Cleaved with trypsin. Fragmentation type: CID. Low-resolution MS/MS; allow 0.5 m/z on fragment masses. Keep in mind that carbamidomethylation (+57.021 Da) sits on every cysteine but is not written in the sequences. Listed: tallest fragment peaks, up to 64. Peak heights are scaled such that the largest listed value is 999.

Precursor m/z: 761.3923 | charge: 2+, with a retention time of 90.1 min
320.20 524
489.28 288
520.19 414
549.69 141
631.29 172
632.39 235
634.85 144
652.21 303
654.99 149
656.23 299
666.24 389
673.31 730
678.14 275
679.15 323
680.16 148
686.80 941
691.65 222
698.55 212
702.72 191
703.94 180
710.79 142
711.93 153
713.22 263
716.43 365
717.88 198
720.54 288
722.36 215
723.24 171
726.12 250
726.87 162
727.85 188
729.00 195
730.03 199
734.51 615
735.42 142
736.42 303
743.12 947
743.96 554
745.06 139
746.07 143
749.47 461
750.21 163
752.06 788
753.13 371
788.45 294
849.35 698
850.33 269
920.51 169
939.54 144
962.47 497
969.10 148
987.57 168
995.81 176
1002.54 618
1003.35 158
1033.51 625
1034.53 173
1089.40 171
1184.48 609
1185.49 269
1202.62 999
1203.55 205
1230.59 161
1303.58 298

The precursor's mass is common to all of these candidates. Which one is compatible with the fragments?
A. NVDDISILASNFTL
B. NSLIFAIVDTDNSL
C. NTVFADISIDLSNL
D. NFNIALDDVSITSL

Option D, NFNIALDDVSITSL.

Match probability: 99%
Explained peaks: 320.20: y3 | 489.28: b4 | 520.19: y5 | 656.23: b6-NH3 | 673.31: b6 | 734.51: y7 | 735.42: y7 iso1 | 752.06: precursor-H2O(2+) | 788.45: b7 | 849.35: y8 | 850.33: y8 iso1 | 962.47: y9 | 1002.54: b9 | 1003.35: b9 iso1 | 1033.51: y10 | 1034.53: y10 iso1 | 1089.40: b10 | 1202.62: b11 | 1203.55: b11 iso1 | 1303.58: b12